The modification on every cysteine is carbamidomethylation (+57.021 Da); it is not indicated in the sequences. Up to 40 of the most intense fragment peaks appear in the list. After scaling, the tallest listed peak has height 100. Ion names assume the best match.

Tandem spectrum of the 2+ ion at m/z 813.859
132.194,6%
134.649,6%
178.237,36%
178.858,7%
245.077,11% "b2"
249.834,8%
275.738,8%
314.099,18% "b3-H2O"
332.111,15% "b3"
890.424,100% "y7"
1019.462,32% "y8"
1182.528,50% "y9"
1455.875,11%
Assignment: DESLYEPWEMTAR
Reliability: fairly high, 90%
Modified residues: none
Elemental formula: C71H103N17O25S
Matched intensity: 73%
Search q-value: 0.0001
From protein: Kinesin-like protein unc-104 (LOC113508799, A0A7E5X5A3)
Organism: Trichoplusia ni
Neutral mass: 1625.703 Da
Order not shown by the fragments: D1-E2, P7-R13

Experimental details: Organisms in this study: Spodoptera frugiperda and Trichoplusia ni. Experimental condition: strain: High Five; material: cells; extract: tryptic peptides, high pH reversed-phase prefractionated; method: MaxQuant Andromeda peak list, HCD FTMS. The enzyme used for digestion was trypsin. Fragment peaks have been charge-reduced to 1+ wherever their charge could be determined.